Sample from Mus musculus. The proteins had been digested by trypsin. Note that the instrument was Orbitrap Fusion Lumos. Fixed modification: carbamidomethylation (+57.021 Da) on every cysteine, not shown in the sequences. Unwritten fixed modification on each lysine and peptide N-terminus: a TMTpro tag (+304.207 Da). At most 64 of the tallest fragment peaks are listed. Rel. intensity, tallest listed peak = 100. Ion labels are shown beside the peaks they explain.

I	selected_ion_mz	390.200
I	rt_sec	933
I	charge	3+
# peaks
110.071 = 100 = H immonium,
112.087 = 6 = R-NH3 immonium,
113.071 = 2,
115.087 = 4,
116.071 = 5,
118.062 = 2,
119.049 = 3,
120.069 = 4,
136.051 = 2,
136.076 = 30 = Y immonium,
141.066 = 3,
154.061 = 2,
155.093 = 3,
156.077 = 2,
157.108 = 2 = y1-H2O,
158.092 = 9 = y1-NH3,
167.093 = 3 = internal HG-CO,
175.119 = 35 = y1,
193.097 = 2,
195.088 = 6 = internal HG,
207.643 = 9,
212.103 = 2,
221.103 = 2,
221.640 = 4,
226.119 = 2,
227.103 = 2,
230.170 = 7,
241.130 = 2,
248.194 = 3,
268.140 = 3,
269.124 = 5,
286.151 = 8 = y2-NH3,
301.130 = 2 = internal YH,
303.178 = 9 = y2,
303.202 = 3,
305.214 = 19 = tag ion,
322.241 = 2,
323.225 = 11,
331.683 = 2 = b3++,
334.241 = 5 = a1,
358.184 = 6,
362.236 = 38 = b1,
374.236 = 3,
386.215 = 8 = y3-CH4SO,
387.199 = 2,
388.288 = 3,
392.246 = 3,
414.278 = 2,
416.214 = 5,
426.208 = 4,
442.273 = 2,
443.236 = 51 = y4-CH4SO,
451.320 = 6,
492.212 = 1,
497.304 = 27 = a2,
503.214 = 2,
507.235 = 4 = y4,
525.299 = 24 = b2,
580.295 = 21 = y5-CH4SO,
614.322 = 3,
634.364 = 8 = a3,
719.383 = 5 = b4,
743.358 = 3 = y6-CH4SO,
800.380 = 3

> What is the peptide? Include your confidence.
GYHGM(+15.99)QR
Estimated probability: 99%

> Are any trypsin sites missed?
The peptide contains none.

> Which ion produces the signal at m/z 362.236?
Peak m/z 362.236 -> b1: the first residue (G), charge 1+.